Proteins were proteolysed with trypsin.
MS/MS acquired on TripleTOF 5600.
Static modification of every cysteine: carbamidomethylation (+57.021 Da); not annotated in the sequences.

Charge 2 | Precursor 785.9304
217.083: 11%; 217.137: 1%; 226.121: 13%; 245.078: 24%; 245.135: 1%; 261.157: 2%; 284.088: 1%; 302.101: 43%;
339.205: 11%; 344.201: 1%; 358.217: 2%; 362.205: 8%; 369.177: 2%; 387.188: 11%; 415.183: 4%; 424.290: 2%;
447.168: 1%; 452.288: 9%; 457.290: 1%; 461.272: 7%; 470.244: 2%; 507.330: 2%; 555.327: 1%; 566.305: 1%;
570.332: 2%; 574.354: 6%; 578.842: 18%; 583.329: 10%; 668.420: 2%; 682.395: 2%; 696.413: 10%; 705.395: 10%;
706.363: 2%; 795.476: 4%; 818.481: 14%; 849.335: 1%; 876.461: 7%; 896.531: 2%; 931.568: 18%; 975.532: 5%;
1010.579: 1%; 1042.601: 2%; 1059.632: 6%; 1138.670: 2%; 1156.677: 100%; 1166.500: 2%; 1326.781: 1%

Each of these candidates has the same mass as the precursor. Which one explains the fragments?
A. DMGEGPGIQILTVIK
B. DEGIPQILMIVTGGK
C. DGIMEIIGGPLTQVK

Option B.

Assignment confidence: 0.99
Assigned peaks:
217.083 → a2
226.121 → internal-PQ
245.078 → b2
261.157 → y3
284.088 → b3-H2O
302.101 → b3
339.205 → internal-IPQ
344.201 → y7-H2O^2+
358.217 → internal-ILM
362.205 → y4
387.188 → a4
415.183 → b4
452.288 → internal-IPQI
461.272 → y5
570.332 → y11-NH3^2+
574.354 → y6
578.842 → y11^2+
583.329 → internal-PQILM
696.413 → internal-PQILMI
705.395 → y7
818.481 → y8
931.568 → y9
1042.601 → y10-NH3
1059.632 → y10
1138.670 → y11-H2O
1156.677 → y11
1326.781 → y13